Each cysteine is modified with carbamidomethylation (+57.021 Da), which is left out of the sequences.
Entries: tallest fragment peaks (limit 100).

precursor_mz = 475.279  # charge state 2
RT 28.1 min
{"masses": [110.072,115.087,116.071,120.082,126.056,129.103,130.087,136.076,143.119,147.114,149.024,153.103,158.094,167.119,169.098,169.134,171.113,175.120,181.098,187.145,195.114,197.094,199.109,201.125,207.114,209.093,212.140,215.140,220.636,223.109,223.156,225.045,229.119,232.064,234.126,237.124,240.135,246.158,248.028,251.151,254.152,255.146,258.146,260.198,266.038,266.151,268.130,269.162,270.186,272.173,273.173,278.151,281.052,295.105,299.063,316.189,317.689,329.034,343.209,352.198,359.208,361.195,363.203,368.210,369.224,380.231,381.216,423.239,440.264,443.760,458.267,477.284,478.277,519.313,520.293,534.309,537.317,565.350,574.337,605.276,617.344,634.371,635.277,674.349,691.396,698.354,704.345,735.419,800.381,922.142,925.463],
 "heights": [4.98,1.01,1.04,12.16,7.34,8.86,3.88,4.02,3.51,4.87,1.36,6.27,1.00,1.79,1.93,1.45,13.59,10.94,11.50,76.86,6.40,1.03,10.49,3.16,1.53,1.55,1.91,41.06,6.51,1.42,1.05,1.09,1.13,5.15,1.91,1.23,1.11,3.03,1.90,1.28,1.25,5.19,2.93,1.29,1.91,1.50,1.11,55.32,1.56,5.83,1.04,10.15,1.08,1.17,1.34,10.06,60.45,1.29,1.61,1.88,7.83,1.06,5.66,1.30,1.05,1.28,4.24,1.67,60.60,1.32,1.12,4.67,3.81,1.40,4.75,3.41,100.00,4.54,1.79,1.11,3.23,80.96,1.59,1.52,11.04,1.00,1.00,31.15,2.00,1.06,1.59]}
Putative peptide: TLTPPPAPR [very high]
PTMs: none
Molecular formula: C43H72N12O12
Backbone bonds with an ion: 7 of 8
Taxon: Homo sapiens
Observed mass: 948.543 Da
Order taken from the database: T1-L2
Marked peaks: y1 175.12, y2 272.17, y3 343.21, y4 440.26, y4^2 220.64, y5 537.32, y5^2 269.16, y6 634.37, y6^2 317.69, y7 735.42, y7^2 368.21, b2 215.14, b3 316.19, y1-NH3 158.09, y2-NH3 255.15, y4-NH3 423.24, y5-NH3 520.29, y6-NH3 617.34, y7-H2O^2 359.21, a2 187.15, PP-CO internal 167.12, PA internal 169.10, TP-CO internal 171.11, TP-H2O internal 181.10, PP internal 195.11, TP internal 199.11, PPA internal 266.15, PPPA internal 363.20

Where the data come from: Sample organism: Homo sapiens. The fragments were produced by HCD.